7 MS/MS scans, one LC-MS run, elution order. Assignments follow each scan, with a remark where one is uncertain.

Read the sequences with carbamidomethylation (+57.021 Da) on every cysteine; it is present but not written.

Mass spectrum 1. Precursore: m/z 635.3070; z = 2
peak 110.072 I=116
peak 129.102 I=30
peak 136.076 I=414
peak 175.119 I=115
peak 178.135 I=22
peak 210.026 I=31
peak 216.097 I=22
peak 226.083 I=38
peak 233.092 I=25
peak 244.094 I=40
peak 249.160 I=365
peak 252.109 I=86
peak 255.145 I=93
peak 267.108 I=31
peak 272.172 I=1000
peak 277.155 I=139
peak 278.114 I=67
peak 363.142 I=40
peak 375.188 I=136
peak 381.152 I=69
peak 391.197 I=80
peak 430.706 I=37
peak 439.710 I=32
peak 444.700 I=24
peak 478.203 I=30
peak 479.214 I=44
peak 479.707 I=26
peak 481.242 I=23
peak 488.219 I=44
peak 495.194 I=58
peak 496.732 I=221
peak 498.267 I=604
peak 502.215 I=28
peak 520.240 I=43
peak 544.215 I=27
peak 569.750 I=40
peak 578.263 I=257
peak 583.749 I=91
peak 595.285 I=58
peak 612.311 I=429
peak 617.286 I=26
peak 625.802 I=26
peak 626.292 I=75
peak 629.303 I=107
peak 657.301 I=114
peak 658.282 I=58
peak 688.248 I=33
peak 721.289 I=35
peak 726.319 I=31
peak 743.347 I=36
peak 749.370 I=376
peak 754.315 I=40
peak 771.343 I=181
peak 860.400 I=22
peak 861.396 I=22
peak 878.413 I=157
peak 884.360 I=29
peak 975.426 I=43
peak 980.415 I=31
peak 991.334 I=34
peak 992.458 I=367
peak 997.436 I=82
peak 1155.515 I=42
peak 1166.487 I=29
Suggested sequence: LYNEHNPEPR selected as M+1 [99%]
Chemical formula: C55H81N17O18
Explained intensity: 92%
Source protein: Glutathione peroxidase (PBR_0431, D8DUF1)
Protein's organism: Segatella baroniae
Measured neutral mass: 1268.599 Da (M+1 peak)
Order not fixed by the main ion series: P7-E8
Explained peaks: 272.172 y2, 498.267 y4, 612.311 y5, 136.076 Imm-Y, 749.370 y6, 992.458 y8, 249.160 a2, 578.263 y9(2+), 496.732 y8(2+), 771.343 b6, 878.413 y7, 277.155 b2, 375.188 y6(2+), 110.072 Imm-H, 175.119 y1, 657.301 b5, 629.303 a5, 255.145 y2-NH3, 252.109 internal HN, 997.436 b8, 391.197 b3, 626.292 parent-NH3(2+), 381.152 internal NEH, 278.114 internal YN, 595.285 y5-NH3, 495.194 internal NEHN, 488.219 y8-NH3(2+), 975.426 y8-NH3, 520.240 b4, 1155.515 y9, 569.750 y9-NH3(2+), 244.094 internal NE, 754.315 b6-NH3, 363.142 internal NEH-H2O, 226.083 internal NE-H2O, 430.706 y7-H2O(2+), 743.347 a6, 439.710 y7(2+), 980.415 b8-NH3, 267.108 internal EH, 478.203 internal EHNP, 544.215 internal YNEH, 625.802 parent-H2O(2+), 481.242 y4-NH3, 861.396 y7-H2O isotope, 860.400 y7-H2O, 216.097 internal NE-CO

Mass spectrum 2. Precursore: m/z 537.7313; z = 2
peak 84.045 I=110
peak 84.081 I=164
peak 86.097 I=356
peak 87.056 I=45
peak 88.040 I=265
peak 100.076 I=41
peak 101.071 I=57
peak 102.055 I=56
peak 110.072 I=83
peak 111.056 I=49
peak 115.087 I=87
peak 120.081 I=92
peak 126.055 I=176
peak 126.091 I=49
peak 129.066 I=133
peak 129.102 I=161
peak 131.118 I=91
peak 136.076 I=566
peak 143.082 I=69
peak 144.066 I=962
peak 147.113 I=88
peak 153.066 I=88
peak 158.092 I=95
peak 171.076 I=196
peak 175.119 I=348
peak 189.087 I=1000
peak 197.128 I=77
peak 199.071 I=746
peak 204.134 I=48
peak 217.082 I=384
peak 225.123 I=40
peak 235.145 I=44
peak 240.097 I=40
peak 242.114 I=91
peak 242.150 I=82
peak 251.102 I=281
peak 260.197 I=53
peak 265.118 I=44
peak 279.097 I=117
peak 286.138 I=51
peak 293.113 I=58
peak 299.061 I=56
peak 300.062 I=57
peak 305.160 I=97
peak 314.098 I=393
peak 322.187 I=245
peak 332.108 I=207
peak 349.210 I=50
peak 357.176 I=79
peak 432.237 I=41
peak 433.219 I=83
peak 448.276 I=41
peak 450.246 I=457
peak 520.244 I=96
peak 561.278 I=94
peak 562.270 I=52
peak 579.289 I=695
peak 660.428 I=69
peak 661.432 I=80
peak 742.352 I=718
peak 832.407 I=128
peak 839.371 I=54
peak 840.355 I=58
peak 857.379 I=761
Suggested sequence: DTDYEQFR selected as M+1 [99%]
Chemical formula: C46H64N12O18
Explained intensity: 67%
Source protein: L-arabinose isomerase (araA, D8DYQ4)
Protein's organism: Segatella baroniae
Measured neutral mass: 1073.448 Da (M+1 peak)
Order not fixed by the main ion series: D1-T2
Explained peaks: 189.087 a2, 857.379 y6, 199.071 b2-H2O, 742.352 y5, 579.289 y4, 136.076 Imm-Y, 450.246 y3, 314.098 b3-H2O, 217.082 b2, 175.119 y1, 251.102 internal DY-CO, 88.040 a1, 322.187 y2, 332.108 b3, 279.097 internal DY, 84.045 Imm-E-H2O, 305.160 y2-NH3, 158.092 y1-NH3, 561.278 y4-H2O, 120.081 Imm-F, 433.219 y3-NH3, 840.355 y6-NH3, 293.113 internal YE, 101.071 Imm-Q, 102.055 Imm-E, 839.371 y6-H2O, 265.118 internal YE-CO, 432.237 y3-H2O

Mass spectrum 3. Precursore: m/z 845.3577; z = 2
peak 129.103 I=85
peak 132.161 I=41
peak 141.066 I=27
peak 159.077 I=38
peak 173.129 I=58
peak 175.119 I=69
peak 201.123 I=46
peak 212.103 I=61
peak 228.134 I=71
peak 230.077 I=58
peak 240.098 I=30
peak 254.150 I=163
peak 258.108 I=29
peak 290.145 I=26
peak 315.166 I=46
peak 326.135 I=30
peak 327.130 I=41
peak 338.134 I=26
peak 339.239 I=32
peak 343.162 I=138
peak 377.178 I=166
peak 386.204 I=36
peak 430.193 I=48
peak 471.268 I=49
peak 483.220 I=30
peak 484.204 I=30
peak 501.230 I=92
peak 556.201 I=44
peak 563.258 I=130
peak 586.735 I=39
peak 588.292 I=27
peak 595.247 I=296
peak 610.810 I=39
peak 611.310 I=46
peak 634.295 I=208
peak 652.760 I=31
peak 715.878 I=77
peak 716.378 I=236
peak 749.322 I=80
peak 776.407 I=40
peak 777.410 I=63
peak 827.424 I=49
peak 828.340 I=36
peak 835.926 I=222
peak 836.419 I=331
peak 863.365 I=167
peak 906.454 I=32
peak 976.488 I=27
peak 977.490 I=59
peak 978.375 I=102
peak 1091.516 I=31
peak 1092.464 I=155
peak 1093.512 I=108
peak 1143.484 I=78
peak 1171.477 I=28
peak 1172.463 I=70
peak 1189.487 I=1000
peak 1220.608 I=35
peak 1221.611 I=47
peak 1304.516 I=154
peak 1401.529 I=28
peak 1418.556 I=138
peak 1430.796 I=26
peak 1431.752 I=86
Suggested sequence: ASINDPNDNDAWSS(+27.99)R [80%]; or ASINDPNDNDAWS(+27.99)SR [10%]
Positional isomers that this scan does not fully resolve.
Source protein: TonB-dependent receptor, plug (PBR_0363, D8DY14)
Protein's organism: Segatella baroniae
Measured neutral mass: 1688.701 Da
Explained peaks (first sequence): 1189.487 y10, 595.247 y10(2+), 634.295 y5, 863.365 y7, 377.178 y3, 254.150 b3-H2O, 1304.516 y11, 1418.556 y12, 343.162 internal IND, 563.258 y4, 501.230 b5, 749.322 y6, 228.134 internal IN, 1172.463 y10-NH3, 175.119 y1, 212.103 internal PN, 230.077 internal ND, 173.129 internal SI-CO, 430.193 internal SIND, 315.166 internal SIN, 201.123 internal SI, 556.201 internal PNDND, 327.130 internal NDP, 586.735 y10-NH3(2+), 159.077 b2, 386.204 b4, 652.760 y11(2+), 483.220 b5-H2O, 484.204 b5-NH3, 1401.529 y12-NH3, 1171.477 y10-H2O, 141.066 b2-H2O, 290.145 y2

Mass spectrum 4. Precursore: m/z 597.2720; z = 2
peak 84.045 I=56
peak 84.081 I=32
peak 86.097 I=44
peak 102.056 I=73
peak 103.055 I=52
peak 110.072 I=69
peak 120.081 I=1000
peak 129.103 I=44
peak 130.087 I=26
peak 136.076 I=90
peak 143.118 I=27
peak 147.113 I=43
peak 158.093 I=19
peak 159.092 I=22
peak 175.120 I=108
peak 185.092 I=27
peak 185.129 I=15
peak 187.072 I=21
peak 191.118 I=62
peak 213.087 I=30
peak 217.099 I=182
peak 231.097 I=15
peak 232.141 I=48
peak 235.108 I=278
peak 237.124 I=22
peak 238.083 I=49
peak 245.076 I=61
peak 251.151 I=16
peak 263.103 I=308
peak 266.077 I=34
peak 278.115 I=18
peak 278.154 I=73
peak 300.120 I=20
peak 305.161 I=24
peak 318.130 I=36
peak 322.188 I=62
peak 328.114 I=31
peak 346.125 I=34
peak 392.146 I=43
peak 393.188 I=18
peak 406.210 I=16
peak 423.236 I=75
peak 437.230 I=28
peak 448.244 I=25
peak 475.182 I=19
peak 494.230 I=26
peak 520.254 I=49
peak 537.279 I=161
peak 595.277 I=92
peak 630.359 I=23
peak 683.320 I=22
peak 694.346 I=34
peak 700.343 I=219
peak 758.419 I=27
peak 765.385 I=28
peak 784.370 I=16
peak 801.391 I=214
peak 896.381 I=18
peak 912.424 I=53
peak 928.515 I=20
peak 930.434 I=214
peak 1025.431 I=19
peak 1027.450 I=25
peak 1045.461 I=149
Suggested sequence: FDETYNTFR selected as M+1 [99%]
Chemical formula: C54H73N13O18
Explained intensity: 72%
Source protein: phosphoglycolate phosphatase (PBR_1011, D8DV75)
Protein's organism: Segatella baroniae
Measured neutral mass: 1192.529 Da (M+1 peak)
Order not fixed by the main ion series: none
Explained peaks: 120.081 Imm-F, 263.103 b2, 235.108 a2, 700.343 y5, 801.391 y6, 930.434 y7, 537.279 y4, 1045.461 y8, 175.120 y1, 136.076 Imm-Y, 423.236 y3, 102.056 Imm-E, 322.188 y2, 245.076 internal DE, 84.045 Imm-E-H2O, 912.424 y7-H2O, 520.254 y4-NH3, 392.146 b3, 346.125 internal DET, 328.114 internal DET-H2O, 213.087 internal ET-H2O, 1027.450 y8-H2O, 305.161 y2-NH3, 683.320 y5-NH3, 158.093 y1-NH3, 475.182 b4-H2O, 278.115 internal YN, 784.370 y6-NH3, 406.210 y3-NH3, 231.097 internal ET

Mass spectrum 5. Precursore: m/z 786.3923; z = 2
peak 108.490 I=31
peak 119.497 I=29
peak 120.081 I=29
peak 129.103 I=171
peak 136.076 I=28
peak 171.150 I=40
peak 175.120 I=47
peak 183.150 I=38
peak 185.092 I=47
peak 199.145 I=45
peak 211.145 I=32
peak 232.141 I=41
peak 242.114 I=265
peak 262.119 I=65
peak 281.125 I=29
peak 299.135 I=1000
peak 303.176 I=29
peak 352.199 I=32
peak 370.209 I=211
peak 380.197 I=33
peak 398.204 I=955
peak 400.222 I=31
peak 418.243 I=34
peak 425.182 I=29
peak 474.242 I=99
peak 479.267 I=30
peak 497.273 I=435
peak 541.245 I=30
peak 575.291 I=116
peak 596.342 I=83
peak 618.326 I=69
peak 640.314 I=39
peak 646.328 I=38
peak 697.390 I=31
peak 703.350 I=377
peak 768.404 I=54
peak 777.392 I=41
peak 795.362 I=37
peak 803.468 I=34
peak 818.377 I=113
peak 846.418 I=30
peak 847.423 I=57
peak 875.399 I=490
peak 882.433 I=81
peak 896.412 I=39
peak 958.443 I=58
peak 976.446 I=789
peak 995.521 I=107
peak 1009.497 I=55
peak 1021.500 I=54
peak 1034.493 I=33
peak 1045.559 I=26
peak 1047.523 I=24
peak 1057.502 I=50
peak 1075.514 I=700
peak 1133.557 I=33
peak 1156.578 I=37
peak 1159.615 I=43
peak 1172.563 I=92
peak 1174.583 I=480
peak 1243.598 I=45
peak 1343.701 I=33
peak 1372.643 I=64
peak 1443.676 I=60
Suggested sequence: (+27.99)-VGGGVVVTGDGATGNAGR [90%]
Chemical formula: C63H106N22O25
Explained intensity: 80%
Source protein: Putative lipoprotein (PBR_1964, D8DWD4)
Protein's organism: Segatella baroniae
Measured neutral mass: 1570.770 Da
Order not fixed by the main ion series: V1-G2, G14-N15
Explained peaks: 299.135 b4, 398.204 b5, 976.446 y11, 1075.514 y12, 875.399 y10, 1174.583 y13, 497.273 b6, 703.350 y8, 242.114 b3, 370.209 a5, 575.291 y6, 818.377 y9, 474.242 y5, 596.342 b7, 958.443 y11-H2O, 1057.502 y12-H2O, 185.092 b2, 175.120 y1, 199.145 internal VV, 232.141 y2, 777.392 parent-H2O(2+), 171.150 internal VV-CO, 646.328 y7, 1156.578 y13-H2O, 380.197 b5-H2O, 697.390 b8, 479.267 b6-H2O, 303.176 y3, 281.125 b4-H2O

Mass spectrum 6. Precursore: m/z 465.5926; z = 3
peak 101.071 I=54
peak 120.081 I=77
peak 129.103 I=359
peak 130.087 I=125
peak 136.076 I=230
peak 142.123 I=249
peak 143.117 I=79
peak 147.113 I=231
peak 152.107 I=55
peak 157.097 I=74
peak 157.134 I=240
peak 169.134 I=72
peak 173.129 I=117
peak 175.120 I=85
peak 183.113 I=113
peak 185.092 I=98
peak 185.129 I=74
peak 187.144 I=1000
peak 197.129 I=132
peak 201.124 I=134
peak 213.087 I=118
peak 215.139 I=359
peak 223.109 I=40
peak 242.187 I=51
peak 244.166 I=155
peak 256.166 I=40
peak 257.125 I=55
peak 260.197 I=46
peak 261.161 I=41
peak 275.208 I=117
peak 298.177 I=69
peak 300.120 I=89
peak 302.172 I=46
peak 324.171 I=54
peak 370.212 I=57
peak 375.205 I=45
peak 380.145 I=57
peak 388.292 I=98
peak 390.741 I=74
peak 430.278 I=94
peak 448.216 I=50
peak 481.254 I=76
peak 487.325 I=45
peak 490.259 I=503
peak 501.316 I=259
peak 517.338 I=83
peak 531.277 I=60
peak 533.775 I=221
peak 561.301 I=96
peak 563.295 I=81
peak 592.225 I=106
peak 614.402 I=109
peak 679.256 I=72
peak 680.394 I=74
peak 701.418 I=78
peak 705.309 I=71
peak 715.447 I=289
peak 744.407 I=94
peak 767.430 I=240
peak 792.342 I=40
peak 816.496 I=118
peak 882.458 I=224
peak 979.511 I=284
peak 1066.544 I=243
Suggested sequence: ITISPDSYEIKK selected as M+1 [99%]
Chemical formula: C63H104N14O21
Explained intensity: 65%
Source protein: Pectate lyase/Amb allergen (PBR_2104, D8DY66)
Protein's organism: Segatella baroniae
Measured neutral mass: 1393.756 Da (M+1 peak)
Order not fixed by the main ion series: I1-T2
Explained peaks: 187.144 a2, 490.259 y8(2+), 129.103 y1-H2O, 215.139 b2, 979.511 y8, 1066.544 y9, 767.430 y6, 147.113 y1, 136.076 Imm-Y, 882.458 y7, 533.775 y9(2+), 201.124 internal IS, 197.129 b2-H2O, 130.087 y1-NH3, 213.087 internal PD, 173.129 internal IS-CO, 275.208 y2, 183.113 internal IS-H2O, 592.225 internal PDSYE, 185.092 internal SP, 388.292 y3, 300.120 internal SPD, 517.338 y4, 481.254 y8-H2O(2+), 157.097 internal SP-CO, 680.394 y5, 705.309 internal PDSYEI, 298.177 internal ISP, 380.145 internal SYE, 242.187 internal IK, 302.172 internal TIS

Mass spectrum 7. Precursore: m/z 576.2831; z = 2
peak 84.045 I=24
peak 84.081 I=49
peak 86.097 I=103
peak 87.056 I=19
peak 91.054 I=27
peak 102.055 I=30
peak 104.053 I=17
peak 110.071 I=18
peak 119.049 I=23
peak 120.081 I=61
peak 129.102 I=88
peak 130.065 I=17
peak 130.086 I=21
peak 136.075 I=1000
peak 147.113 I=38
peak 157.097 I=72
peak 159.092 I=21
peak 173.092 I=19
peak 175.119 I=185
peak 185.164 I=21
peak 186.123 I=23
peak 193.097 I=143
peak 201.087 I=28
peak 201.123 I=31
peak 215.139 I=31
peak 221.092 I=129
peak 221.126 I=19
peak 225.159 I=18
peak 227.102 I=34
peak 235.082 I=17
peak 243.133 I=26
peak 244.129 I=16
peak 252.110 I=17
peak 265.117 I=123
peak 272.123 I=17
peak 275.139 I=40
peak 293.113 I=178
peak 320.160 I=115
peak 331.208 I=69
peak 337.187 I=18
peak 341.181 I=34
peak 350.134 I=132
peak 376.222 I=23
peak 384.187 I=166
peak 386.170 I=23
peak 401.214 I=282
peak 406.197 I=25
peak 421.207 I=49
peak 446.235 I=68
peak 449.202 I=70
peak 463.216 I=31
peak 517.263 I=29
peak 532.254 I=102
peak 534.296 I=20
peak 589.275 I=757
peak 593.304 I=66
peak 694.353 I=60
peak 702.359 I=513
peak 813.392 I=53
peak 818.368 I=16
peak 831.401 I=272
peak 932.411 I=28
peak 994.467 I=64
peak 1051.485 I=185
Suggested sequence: VGYELGMPER selected as M+1 [99%]
Chemical formula: C50H79N13O16S
Explained intensity: 83%
Source protein: GMP synthase [glutamine-hydrolyzing] (guaA, D8DZI9)
Protein's organism: Segatella baroniae
Measured neutral mass: 1150.552 Da (M+1 peak)
Order not fixed by the main ion series: P8-E9
Explained peaks: 136.075 Imm-Y, 589.275 y5, 702.359 y6, 401.214 y3, 831.401 y7, 175.119 y1, 1051.485 y9, 293.113 internal YE, 384.187 y3-NH3, 193.097 internal GY-CO, 350.134 internal GYE, 221.092 internal GY, 265.117 internal YE-CO, 320.160 b3, 86.097 Imm-L/I, 532.254 y4, 129.102 a2, 157.097 b2, 449.202 b4, 994.467 y8, 813.392 y7-H2O, 421.207 a4, 227.102 internal PE, 463.216 internal GYEL, 215.139 internal EL-CO, 102.055 Imm-E, 243.133 internal EL, 406.197 internal YEL, 84.045 Imm-E-H2O, 104.053 Imm-M

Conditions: Organism: Segatella baroniae B14. Recorded for this sample: strain: B14; material: cells; medium: M2-B. Digest: trypsin. Instrument: Q Exactive HF; fragmentation: HCD.